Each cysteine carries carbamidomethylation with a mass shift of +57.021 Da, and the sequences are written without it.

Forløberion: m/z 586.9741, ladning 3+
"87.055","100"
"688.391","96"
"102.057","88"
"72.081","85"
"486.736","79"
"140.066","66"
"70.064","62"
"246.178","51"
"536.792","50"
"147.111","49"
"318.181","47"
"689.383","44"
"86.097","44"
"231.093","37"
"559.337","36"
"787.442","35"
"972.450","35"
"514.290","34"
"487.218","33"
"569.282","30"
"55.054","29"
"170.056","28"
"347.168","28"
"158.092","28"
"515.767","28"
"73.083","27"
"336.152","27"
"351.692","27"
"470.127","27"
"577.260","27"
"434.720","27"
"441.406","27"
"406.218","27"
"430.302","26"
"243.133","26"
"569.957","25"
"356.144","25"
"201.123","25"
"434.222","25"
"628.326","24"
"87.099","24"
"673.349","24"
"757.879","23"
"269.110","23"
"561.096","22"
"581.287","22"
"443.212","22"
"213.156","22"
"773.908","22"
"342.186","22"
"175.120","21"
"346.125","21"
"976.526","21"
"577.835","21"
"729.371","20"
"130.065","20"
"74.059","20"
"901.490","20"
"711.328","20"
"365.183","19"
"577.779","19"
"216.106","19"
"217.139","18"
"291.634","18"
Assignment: VRGWETENVEEIAVK
Match probability: 99%
Competing matches: none
Elemental formula: C77H123N21O26
Theoretical neutral mass: 1757.8948 Da
Cleavages seen: 9 of 14
Observed mass: 1757.900 Da
Order not fixed by the main ion series: V1-E5, I12-A13
Fragment assignments: 72.081 imm(V), 74.059 y1^2+, 86.097 imm(L/I), 87.055 imm(N), 147.111 y1, 246.178 y2, 365.183 b6^2+, 430.302 y4, 443.212 int(EEIA), 486.736 b8^2+, 515.767 y9^2+, 559.337 y5, 581.287 prec-NH3^3+, 628.326 b5, 688.391 y6, 729.371 b6, 787.442 y7, 901.490 y8, 972.450 b8

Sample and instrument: Material from Morus alba was analysed. Protein cleavage by trypsin. Spectra from 6550 iFunnel Q-TOF LC/MS, fragmentation method CID.